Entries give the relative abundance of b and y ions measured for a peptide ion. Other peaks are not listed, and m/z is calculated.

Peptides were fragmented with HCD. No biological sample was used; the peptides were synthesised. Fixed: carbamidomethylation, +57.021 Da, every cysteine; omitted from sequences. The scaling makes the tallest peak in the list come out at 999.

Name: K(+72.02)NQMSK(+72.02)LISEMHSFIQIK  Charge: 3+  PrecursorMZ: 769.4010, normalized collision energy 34
147.1128 999 y1+
260.1969 225 y2+
315.1663 658 b2+
388.2554 155 y3+
443.2249 294 b3+
666.8527 196 y11++
735.4399 221 y6+
866.9688 237 y14++
1024.0031 201 b16++
1219.6140 396 y10+
1445.7821 174 y12+

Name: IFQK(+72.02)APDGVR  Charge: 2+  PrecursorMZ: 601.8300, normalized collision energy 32
175.1190 524 y1+
261.1598 294 b2+
274.1874 6 y2+
307.6665 15 y6++
331.2088 382 y3+
389.2183 150 b3+
407.7245 51 y7++
446.2358 10 y4+
471.7538 75 y8++
514.7742 4 b9++
543.2885 999 y5+
545.2880 96 y9++
589.3344 69 b4+
614.3256 805 y6+
660.3715 38 b5+
757.4243 9 b6+
814.4418 630 y7+
929.4727 9 b8+
942.5003 465 y8+
1089.5687 118 y9+

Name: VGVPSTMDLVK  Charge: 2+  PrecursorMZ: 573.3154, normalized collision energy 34
147.1128 220 y1+
157.0972 300 b2+
246.1812 47 y2+
256.1656 82 b3+
359.2653 100 y3+
445.7362 559 y8++
474.2922 56 y4+
495.2704 9 y9++
605.3327 54 y5+
706.3804 217 y6+
793.4124 423 y7+
890.4652 999 y8+
1046.5551 77 y10+

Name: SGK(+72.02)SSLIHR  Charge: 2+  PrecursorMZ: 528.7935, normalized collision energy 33
145.0608 50 b2+
175.1190 319 y1+
312.1779 239 y2+
345.1768 437 b3+
356.7086 14 y6++
425.2619 163 y3+
432.2089 46 b4+
456.7667 146 y7++
485.2774 89 y8++
519.2409 14 b5+
538.3460 114 y4+
625.3780 367 y5+
632.3250 20 b6+
712.4100 999 y6+
745.4091 10 b7+
882.4680 30 b8+
912.5261 85 y7+
969.5476 18 y8+